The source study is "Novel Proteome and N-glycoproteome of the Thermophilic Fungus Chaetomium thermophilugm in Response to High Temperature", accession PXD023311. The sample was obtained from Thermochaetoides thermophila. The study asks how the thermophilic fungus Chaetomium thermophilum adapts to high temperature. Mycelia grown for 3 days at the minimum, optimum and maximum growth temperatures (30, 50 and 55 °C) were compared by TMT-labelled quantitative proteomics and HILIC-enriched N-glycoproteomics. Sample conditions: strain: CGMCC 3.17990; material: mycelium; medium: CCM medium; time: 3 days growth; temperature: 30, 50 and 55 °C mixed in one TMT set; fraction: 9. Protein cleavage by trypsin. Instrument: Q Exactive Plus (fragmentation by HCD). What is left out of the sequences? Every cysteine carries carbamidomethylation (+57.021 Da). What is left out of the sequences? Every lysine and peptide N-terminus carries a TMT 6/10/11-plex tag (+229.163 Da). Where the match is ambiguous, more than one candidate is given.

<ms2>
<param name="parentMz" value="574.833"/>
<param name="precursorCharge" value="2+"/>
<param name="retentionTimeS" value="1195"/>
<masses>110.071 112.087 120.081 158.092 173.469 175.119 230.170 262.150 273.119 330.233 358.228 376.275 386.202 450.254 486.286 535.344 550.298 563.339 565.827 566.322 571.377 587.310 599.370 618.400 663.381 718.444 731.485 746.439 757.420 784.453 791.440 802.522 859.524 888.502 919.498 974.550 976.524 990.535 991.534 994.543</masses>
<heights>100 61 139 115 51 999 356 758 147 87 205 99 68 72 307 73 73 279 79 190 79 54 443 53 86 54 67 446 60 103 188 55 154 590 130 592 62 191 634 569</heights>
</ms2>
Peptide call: QQLFLDR
Conf.: confident, 99%
PTMs: only the fixed ones | Molecular formula: C49[13C]4H86N13[15N]O14 | Intensity explained: 55% | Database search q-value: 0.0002 | Order not fixed by the main ion series: none
Assignments: 175.119: y1+; 550.298: y4+; 663.381: y5+; 791.440: y6+; 358.228: b1+; 486.286: b2+; 599.370: b3+; 746.439: b4+; 859.524: b5+; 974.550: b6+; 158.092: y1-NH3+; 273.119: y2-NH3+; 386.202: y3-NH3+; 330.233: a1+; 571.377: a3+; 718.444: a4+; 565.827: precursor-H2O++; 566.322: precursor-NH3++; 112.087: R-NH3 immonium; 120.081: F immonium; 230.170: tag ion
Probable co-eluting peptide: YGLPLDSR, 2+, precursor 575.33. Ions: 262.150: y2+; 450.254: b2+; 563.339: b3+; 587.310: y5+; 757.420: y7+; 888.502: b6+